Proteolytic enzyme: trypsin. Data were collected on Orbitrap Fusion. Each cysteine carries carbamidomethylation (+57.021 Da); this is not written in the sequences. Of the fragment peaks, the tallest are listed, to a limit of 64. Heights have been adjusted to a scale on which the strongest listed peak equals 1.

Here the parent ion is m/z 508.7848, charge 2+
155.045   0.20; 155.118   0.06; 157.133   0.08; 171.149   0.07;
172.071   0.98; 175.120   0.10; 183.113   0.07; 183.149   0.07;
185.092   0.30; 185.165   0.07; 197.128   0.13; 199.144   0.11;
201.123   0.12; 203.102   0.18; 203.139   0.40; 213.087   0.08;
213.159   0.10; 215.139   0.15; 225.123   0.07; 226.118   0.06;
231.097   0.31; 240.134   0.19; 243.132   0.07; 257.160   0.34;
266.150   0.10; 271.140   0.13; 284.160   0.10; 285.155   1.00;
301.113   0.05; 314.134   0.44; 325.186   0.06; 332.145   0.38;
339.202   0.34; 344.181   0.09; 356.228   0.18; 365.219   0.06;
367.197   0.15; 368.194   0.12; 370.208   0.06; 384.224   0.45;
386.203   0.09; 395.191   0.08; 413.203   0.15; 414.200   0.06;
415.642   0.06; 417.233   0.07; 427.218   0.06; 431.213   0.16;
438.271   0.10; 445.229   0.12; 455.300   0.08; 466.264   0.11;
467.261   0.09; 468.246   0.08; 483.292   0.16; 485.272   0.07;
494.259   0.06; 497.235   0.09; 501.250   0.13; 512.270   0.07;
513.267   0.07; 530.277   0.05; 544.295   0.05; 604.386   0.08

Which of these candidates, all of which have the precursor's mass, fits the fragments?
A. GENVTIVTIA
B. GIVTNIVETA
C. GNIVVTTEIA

Candidate C.

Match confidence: 0.99
Annotated peaks: 285.155 b3 | 172.071 b2 | 384.224 b4 | 314.134 int(TTE-H2O) | 203.139 y2 | 332.145 int(TTE) | 257.160 a3 | 155.045 b2-NH3 | 356.228 a4 | 431.213 int(VTTE) | 483.292 b5 | 367.197 b4-NH3 | 445.229 int(TTEI) | 466.264 b5-NH3 | 344.181 int(TEI) | 455.300 a5